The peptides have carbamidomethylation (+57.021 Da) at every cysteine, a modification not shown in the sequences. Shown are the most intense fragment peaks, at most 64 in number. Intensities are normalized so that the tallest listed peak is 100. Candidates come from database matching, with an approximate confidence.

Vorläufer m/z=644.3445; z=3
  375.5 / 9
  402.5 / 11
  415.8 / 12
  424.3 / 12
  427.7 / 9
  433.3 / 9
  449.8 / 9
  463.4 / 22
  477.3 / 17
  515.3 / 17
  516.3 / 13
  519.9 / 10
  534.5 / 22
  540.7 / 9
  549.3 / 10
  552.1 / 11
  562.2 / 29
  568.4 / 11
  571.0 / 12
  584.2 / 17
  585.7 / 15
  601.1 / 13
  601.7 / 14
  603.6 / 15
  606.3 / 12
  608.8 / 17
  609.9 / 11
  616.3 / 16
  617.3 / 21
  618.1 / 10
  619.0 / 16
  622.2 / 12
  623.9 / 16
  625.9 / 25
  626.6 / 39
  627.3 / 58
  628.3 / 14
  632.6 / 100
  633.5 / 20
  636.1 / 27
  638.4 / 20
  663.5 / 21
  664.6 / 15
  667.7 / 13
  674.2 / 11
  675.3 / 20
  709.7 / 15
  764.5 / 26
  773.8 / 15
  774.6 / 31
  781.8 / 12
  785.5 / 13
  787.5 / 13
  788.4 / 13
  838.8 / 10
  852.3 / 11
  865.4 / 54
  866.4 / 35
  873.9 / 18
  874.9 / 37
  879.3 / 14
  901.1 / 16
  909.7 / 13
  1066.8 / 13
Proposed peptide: IAAGNGVRDVLTTTCNLR
Reliability: 0.99
PTMs: only the fixed ones
Elemental formula: C79H139N27O27S
Theoretical neutral mass: 1930.0054 Da
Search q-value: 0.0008
Neutral mass: 1930.012 Da
Stretches of unproven order: G4-D9, N16-L17
Assigned peaks: 865.4 (y7) | 866.4 (y7 M+1) | 562.2 (y4) | 764.5 (y6) | 663.5 (y5) | 873.9 (y16 2+) | 477.3 (b10 2+) | 879.3 (b17 2+) | 909.7 (y17 2+) | 1066.8 (b11) | 402.5 (y3) | 838.8 (y15 2+) | 427.7 (b9 2+)

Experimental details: Proteolytic enzyme: trypsin. Instrument of acquisition: LTQ Orbitrap Elite. Fragments were measured at unit resolution, so match them within 0.5 m/z.